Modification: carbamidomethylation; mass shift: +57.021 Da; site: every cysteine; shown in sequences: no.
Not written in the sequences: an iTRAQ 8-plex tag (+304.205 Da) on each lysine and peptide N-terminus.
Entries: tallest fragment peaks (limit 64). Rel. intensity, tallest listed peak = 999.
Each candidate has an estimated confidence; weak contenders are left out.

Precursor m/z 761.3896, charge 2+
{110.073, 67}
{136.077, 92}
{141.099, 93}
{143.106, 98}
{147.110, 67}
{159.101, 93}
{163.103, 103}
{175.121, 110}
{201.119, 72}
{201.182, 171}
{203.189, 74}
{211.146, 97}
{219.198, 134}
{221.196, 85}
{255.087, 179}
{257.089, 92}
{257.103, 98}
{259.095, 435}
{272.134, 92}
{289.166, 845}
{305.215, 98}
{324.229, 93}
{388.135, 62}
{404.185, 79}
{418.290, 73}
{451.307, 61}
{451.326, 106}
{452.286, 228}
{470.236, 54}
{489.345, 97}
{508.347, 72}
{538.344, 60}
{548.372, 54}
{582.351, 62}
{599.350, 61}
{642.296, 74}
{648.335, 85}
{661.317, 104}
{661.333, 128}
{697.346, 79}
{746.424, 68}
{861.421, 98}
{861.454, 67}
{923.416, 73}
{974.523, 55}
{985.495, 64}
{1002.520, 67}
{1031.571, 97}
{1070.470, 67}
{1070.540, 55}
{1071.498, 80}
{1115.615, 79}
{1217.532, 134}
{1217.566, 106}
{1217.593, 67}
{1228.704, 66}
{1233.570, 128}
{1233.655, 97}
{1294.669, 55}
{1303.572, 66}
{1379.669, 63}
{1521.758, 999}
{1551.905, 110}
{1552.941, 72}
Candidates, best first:
- FFFDLGSN(+0.98)NR | near certain
Formula: C63[13C]7H100N17[15N]O20
Matched intensity: 27%
Backbone bonds with an ion: 9 of 9
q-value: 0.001
Precursor neutral mass: 1520.765 Da
Identified fragments:
y2: 289.166
b1: 452.286
y6: 661.333
y1: 175.121
tag ion: 305.215
b6: 1031.571
y2-17: 272.134
y3: 404.185
y8: 923.416
b3: 746.424
b4: 861.454
y9: 1070.470
b2: 599.350
b5: 974.523

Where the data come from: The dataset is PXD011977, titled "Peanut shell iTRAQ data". Material from Arachis hypogaea was analysed. Sample details: run type: fraction series; material: shell; extract: high-pH reversed-phase peptide fraction; itraq channels: mixed treatment conditions. The peptides result from digestion with trypsin. Acquired on TripleTOF 5600.